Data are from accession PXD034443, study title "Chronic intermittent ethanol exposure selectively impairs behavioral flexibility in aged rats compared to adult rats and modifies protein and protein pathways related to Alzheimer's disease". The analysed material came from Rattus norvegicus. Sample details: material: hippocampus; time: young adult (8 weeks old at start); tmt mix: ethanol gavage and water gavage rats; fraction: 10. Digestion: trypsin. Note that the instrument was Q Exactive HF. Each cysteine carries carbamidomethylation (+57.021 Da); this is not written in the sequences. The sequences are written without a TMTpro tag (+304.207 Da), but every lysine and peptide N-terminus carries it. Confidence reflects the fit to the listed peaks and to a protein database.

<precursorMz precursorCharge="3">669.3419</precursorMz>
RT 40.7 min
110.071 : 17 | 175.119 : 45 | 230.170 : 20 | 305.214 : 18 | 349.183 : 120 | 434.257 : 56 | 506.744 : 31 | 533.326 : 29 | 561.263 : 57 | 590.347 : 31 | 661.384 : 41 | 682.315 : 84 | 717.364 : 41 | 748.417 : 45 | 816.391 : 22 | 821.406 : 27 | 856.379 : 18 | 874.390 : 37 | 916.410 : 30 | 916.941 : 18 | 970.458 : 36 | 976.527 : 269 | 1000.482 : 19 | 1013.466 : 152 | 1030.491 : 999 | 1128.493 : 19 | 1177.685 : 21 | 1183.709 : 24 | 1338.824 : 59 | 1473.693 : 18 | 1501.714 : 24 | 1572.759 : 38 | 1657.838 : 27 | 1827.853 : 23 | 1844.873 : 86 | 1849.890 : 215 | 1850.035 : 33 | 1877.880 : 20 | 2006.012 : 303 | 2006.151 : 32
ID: EVGASLDPSERPDSSR
Match confidence: confident, 99%
Molecular formula: C76[13C]7H137N23[15N]2O32 | Matched intensity: 77% | Cleavages seen: 10 of 15 | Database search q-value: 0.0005 | Observed mass: 2005.004 Da | Residues the ladder does not order: L6-D7, P8-E10, P12-D13
Explained peaks:
110.071 : 17 <unassigned> | 175.119 : 45 <y1> | 230.170 : 20 <unassigned> | 305.214 : 18 <intact tag> | 349.183 : 120 <y3> | 434.257 : 56 <b1> | 506.744 : 31 <y9-H2O++> | 533.326 : 29 <b2> | 561.263 : 57 <y5> | 590.347 : 31 <b3> | 661.384 : 41 <b4> | 682.315 : 84 <internal-PSERPD> | 717.364 : 41 <y6> | 748.417 : 45 <b5> | 816.391 : 22 <unassigned> | 821.406 : 27 <unassigned> | 856.379 : 18 <unassigned> | 874.390 : 37 <unassigned> | 916.410 : 30 <y8-NH3> | 916.941 : 18 <unassigned> | 970.458 : 36 <unassigned> | 976.527 : 269 <b7> | 1000.482 : 19 <unassigned> | 1013.466 : 152 <y9-NH3> | 1030.491 : 999 <y9> | 1128.493 : 19 <y10-NH3> | 1177.685 : 21 <unassigned> | 1183.709 : 24 <unassigned> | 1338.824 : 59 <unassigned> | 1473.693 : 18 <y14> | 1501.714 : 24 <unassigned> | 1572.759 : 38 <y15> | 1657.838 : 27 <b13> | 1827.853 : 23 <unassigned> | 1844.873 : 86 <unassigned> | 1849.890 : 215 <unassigned> | 1850.035 : 33 <unassigned> | 1877.880 : 20 <unassigned> | 2006.012 : 303 <parent> | 2006.151 : 32 <unassigned>